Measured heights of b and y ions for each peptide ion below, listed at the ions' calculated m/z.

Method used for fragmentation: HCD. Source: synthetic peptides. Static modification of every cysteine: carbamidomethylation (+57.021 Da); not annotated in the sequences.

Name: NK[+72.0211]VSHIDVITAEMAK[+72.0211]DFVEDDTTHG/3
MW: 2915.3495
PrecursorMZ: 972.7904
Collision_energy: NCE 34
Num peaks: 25
213.098 57 y2
314.146 18 y3
315.166 28 b2
415.194 21 y4
433.722 12 b7^2
483.256 23 b8^2
530.221 25 y5
590.322 16 b10^2
638.326 22 b5
645.247 29 y6
751.410 34 b6
774.290 64 y7
866.437 52 b7
873.358 39 y8
965.505 100 b8
1020.427 34 y9
1078.589 71 b9
1135.454 59 y10
1136.562 12 b19^2
1179.637 13 b10
1250.674 14 b11
1335.570 30 y11
1379.717 40 b12
1406.607 23 y12
1581.794 21 b14

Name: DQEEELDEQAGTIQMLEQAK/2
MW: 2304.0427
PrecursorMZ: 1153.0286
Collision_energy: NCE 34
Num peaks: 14
147.113 26 y1
218.150 27 y2
244.093 100 b2
346.208 35 y3
373.135 73 b3
475.251 46 y4
502.178 36 b4
588.335 35 y5
631.221 27 b5
719.376 32 y6
847.434 32 y7
960.518 22 y8
1118.587 59 y10
1189.625 21 y11

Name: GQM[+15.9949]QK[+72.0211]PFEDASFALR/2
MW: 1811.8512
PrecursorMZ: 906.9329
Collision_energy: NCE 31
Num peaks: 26
175.119 26 y1
186.087 13 b2
288.203 10 y2
333.123 16 b3
359.240 5 y3
453.213 1 b7^2
461.181 15 b4
506.309 4 y4
517.734 1 b8^2
528.261 4 y9^2
576.788 2 y10^2
593.341 1 y5
661.297 13 b5
664.378 12 y6
676.846 3 y11^2
758.350 5 b6
763.335 1 b13^2
779.405 9 y7
905.419 1 b7
908.447 12 y8
1034.461 1 b8
1055.516 48 y9
1152.568 100 y10
1220.525 1 b10
1352.684 11 y11
1480.743 4 y12

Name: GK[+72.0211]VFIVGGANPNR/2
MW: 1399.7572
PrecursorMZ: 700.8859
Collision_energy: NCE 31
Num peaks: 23
175.119 36 y1
258.145 100 b2
289.162 1 y2
357.213 57 b3
386.215 12 y3
392.707 1 y8^2
451.261 1 b9^2
500.258 7 y4
504.282 15 b4
556.809 1 b11^2
571.295 3 y5
617.366 14 b5
628.316 35 y6
672.375 1 y12^2
685.338 85 y7
716.434 6 b6
773.456 2 b7
784.406 80 y8
830.477 3 b8
897.490 37 y9
901.514 1 b9
1044.558 56 y10
1143.627 17 y11

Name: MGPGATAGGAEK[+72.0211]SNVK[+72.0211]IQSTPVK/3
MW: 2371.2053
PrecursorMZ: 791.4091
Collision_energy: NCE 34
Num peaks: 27
147.113 40 y1
246.181 20 y2
286.122 7 b3
343.143 5 b4
343.234 92 y3
386.732 5 y7^2
414.181 15 b5
444.282 30 y4
486.790 9 y8^2
515.228 12 b6
531.314 30 y5
586.265 14 b7
643.287 7 b8
659.372 53 y6
700.308 7 b9
700.827 9 b15^2
771.345 14 b10
772.456 87 y7
900.388 21 b11
972.572 100 y8
1071.641 37 y9
1100.504 10 b12
1185.684 24 y10
1187.536 9 b13
1272.716 26 y11
1301.579 10 b14
1400.647 29 b15

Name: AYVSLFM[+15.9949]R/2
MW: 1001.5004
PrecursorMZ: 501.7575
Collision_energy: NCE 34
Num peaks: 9
175.119 54 y1
235.108 92 b2
322.154 5 y2
334.176 3 b3
421.208 3 b4
469.223 21 y3
582.307 21 y4
669.339 100 y5
768.407 53 y6

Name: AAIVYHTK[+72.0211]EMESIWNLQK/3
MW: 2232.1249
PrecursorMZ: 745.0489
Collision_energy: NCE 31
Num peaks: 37
138.089 2 y2^2
143.081 67 b2
147.113 33 y1
256.166 59 b3
275.171 28 y2
344.692 6 y5^2
355.234 11 b4
388.255 43 y3
401.235 7 y6^2
502.298 34 y4
518.297 1 b5
543.285 15 b9^2
574.792 1 y9^2
608.805 2 b10^2
655.356 10 b6
688.378 100 y5
716.842 1 b12^2
739.371 3 y11^2
756.404 5 b7
801.462 28 y6
858.425 12 y13^2
888.494 61 y7
939.956 8 y14^2
956.520 16 b8
979.988 4 b16^2
989.491 7 y15^2
1017.536 32 y8
1046.033 14 y16^2
1081.551 4 y17^2
1085.563 53 b9
1148.577 9 y9
1216.603 10 b10
1277.620 11 y10
1345.646 6 b11
1432.678 2 b12
1477.736 5 y11
1578.783 16 y12

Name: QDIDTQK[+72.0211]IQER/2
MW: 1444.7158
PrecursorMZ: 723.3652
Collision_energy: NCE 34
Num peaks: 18
175.119 39 y1
244.093 44 b2
304.162 18 y2
357.177 17 b3
373.214 2 y5^2
432.220 55 y3
472.204 2 b4
545.304 56 y4
573.251 2 b5
659.336 2 y10^2
701.310 2 b6
745.420 64 y5
873.479 45 y6
901.426 2 b7
974.527 74 y7
1089.553 100 y8
1202.638 44 y9
1317.664 19 y10

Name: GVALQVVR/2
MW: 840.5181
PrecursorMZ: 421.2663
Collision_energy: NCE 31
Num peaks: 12
157.097 97 b2
175.119 73 y1
228.134 34 b3
274.187 11 y2
307.703 2 y5^2
341.218 9 b4
373.256 28 y3
469.277 5 b5
501.314 81 y4
614.398 45 y5
667.414 1 b7
685.436 100 y6

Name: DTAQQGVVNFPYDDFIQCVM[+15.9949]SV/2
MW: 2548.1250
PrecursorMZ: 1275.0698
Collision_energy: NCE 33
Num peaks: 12
205.118 8 y2
217.082 36 b2
288.119 18 b3
352.154 100 y3
416.178 46 b4
451.222 23 y4
544.236 36 b5
601.258 60 b6
700.326 79 b7
799.394 38 b8
913.437 13 b9
1060.506 68 b10

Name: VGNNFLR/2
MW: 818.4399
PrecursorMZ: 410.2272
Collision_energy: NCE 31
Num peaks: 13
157.097 25 b2
175.119 23 y1
271.140 5 b3
275.161 1 y4^2
288.203 13 y2
332.182 2 y5^2
360.693 1 y6^2
385.183 1 b4
435.271 13 y3
549.314 18 y4
645.336 1 b6
663.357 37 y5
720.379 100 y6

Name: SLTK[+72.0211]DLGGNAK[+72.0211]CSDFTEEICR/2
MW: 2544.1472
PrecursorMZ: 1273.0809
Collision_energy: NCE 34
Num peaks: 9
175.119 100 y1
201.123 68 b2
302.171 67 b3
502.287 20 b4
617.314 73 b5
984.946 21 b17^2
1029.521 31 b10
1701.721 79 y13
1815.764 33 y15